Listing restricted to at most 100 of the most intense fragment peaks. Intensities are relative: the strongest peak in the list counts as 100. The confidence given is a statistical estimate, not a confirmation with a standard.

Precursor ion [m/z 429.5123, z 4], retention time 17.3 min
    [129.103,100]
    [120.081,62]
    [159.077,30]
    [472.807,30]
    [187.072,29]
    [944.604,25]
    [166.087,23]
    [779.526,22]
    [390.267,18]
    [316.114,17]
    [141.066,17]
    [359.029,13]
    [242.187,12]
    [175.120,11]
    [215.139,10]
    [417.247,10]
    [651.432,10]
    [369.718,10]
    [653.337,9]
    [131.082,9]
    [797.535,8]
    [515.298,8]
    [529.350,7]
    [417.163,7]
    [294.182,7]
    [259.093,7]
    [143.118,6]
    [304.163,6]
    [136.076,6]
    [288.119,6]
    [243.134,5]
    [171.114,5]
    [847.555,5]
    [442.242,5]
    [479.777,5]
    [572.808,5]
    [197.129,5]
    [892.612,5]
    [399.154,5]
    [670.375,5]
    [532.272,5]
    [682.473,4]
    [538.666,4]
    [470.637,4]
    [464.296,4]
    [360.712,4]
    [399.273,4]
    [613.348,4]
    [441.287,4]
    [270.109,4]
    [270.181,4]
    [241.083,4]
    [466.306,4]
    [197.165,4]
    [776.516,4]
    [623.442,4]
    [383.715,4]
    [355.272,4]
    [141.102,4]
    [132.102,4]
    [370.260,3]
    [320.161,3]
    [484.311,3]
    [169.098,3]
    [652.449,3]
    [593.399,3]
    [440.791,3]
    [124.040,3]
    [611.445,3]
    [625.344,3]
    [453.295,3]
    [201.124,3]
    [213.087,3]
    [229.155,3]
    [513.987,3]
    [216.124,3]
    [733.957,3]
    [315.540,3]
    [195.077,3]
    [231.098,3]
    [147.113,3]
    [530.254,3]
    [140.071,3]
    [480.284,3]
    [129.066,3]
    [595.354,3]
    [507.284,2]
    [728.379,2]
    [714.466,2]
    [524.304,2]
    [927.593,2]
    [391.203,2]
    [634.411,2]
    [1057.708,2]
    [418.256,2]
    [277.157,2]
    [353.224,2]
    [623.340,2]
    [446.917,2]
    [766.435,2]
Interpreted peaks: 166.087: y1; 294.182: y2; 197.129: y3++; 776.516: y6; 847.555: y7; 944.604: y8; 472.807: y8++; 315.540: y8+++; 529.350: y9++; 593.399: y10++; 714.466: y12++; 538.666: y14+++; 159.077: b2; 288.119: b3; 417.163: b4; 530.254: b5; 277.157: y2-NH3; 464.296: y8-NH3++; 141.066: b2-H2O; 270.109: b3-H2O; 399.154: b4-H2O; 131.082: a2; 316.114: GEE internal; 355.272: IKI internal; 453.295: PAKR internal; 484.311: EIKI internal; 651.432: PAKRVV internal; 120.081: immonium F
Best candidate: TGEEIKIPAKRVVKF
Reliability: secure
Also possible: none found
Mods: none | Chemical formula: C79H135N21O21 | Calculated monoisotopic mass: 1714.0141 Da | Intensity explained: 39% | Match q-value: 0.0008 | Protein match: Viral histone-like protein (hupB, A0A0K2GIF8) | Residues: 67-81 | Neutral mass: 1714.020 Da

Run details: This sample is of Nitrospira moscoviensis origin. Proteolysis was carried out with chymotrypsin. Spectra were acquired on Q Exactive.